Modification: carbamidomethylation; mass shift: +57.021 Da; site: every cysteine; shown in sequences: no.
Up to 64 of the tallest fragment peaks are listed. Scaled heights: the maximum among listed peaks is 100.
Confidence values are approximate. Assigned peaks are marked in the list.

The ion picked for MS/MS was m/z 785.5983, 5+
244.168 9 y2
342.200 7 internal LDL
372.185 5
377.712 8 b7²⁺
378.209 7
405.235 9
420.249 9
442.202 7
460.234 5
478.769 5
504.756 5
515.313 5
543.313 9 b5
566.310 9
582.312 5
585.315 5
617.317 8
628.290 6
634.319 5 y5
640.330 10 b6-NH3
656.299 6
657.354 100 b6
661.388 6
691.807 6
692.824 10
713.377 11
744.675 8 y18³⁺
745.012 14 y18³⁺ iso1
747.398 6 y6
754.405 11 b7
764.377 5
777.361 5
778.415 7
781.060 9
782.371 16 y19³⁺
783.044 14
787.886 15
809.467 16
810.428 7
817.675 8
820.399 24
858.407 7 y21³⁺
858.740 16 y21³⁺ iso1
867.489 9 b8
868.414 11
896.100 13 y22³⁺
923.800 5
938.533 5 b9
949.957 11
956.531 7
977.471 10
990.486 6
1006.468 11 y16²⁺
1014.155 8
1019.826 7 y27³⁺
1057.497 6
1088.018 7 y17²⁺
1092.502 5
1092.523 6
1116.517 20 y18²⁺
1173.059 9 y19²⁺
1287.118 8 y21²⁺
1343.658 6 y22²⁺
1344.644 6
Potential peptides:
- KDVSINPLAGSGVLDLIGYNYAHQTFEHHLENFPK: 0.90
Modified residues: none | Calculated mass: 3922.9642 Da | Precursor mass error: -2.3 ppm | Share of listed intensity explained: 50% | Backbone bonds with an ion: 14 of 34 | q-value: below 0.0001 | Neutral mass: 3922.955 Da

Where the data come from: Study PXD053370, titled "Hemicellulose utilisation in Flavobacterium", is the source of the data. Organism(s): Flavobacterium sp. F52. Recorded for this sample: strain: DSM2064 (UW101); material: whole cells; medium: minimal A medium with xyloglucan. The peptides result from digestion with trypsin. Mass spectrometer: Orbitrap Fusion.